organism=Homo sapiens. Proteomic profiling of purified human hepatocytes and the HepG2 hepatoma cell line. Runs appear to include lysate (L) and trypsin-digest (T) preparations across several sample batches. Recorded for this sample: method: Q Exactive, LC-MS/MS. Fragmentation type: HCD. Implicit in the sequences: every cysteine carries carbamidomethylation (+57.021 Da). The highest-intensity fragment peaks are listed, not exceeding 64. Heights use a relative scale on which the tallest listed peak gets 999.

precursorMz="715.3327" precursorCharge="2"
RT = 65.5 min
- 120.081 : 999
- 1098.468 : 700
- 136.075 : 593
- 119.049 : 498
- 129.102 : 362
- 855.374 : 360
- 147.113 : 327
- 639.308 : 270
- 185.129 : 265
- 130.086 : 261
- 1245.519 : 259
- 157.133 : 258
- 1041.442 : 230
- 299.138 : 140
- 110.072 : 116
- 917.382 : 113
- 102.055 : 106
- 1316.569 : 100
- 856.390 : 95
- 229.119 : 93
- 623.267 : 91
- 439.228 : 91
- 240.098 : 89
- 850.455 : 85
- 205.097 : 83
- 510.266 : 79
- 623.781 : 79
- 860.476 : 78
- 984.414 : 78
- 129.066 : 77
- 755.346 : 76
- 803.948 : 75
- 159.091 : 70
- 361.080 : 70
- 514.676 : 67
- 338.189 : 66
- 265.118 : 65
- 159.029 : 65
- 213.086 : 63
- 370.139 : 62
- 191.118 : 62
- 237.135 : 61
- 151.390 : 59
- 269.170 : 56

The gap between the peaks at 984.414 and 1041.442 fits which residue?
Taking the difference yields 57.028, in agreement with glycine (G), residue mass 57.021.

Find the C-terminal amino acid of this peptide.
Tyrosine [Y].

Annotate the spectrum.
y2 338.189
y3 439.228
y4 510.266
y5 639.308
y7 855.374
y8 984.414
y9 1041.442
y10 1098.468
y11 1245.519
y11(2+) 623.267
y12 1316.569
b2 185.129
a2 157.133
internal-FG 205.097
imm E 102.055
imm F 120.081
imm Y 136.075

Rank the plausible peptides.
IAFGGETDEATRY
Match confidence: near certain, 99%

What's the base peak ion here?
You are looking at imm F at m/z 120.081, which corresponds to the immonium ion of phenylalanine.

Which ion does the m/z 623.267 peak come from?
Peak at m/z 623.267, assigned y11(2+): the last 11 residues (FGGETDEATRY), charge 2+.